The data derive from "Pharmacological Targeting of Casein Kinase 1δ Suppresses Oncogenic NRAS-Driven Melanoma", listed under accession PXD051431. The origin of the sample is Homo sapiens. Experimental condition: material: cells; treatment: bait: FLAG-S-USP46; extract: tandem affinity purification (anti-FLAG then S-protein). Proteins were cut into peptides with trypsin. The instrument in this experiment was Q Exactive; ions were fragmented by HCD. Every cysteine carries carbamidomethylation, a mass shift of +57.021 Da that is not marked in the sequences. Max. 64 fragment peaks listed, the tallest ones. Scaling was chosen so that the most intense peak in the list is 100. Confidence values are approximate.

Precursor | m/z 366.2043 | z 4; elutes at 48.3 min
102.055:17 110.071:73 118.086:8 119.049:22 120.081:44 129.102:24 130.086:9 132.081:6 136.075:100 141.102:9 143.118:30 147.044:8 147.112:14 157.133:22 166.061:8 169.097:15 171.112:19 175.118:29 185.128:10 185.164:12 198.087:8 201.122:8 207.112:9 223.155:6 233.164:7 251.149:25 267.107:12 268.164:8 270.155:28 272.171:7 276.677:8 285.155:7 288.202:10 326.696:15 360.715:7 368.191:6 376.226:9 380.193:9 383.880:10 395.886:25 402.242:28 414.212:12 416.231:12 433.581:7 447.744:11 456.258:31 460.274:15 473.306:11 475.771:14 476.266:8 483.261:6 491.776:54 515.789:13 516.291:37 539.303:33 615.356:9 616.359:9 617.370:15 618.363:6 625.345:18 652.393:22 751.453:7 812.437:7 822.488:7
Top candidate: YLHEPAVLHNLR
Probability: 0.99
Molecular formula: C67H104N20O17 | Mass error: -0.5 ppm | Share of listed intensity explained: 53% | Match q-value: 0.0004 | Order not shown by the fragments: none
Ions assigned: 102.055 is imm. E, 110.071 is imm. H, 136.075 is imm. Y, 141.102 is int(PA-CO), 143.118 is int(AV-CO), 169.097 is int(PA), 171.112 is int(AV), 175.118 is y1, 223.155 is int(LH-CO), 251.149 is int(LH), 267.107 is int(HE), 268.164 is int(PAV), 270.155 is y4²⁺, 288.202 is y2, 326.696 is y5²⁺, 376.226 is y6²⁺, 380.193 is int(LHE), 395.886 is y10³⁺, 402.242 is y3, 414.212 is b3, 433.581 is y11³⁺, 460.274 is y8²⁺, 515.789 is y9-H2O²⁺, 539.303 is y4, 652.393 is y5, 751.453 is y6, 822.488 is y7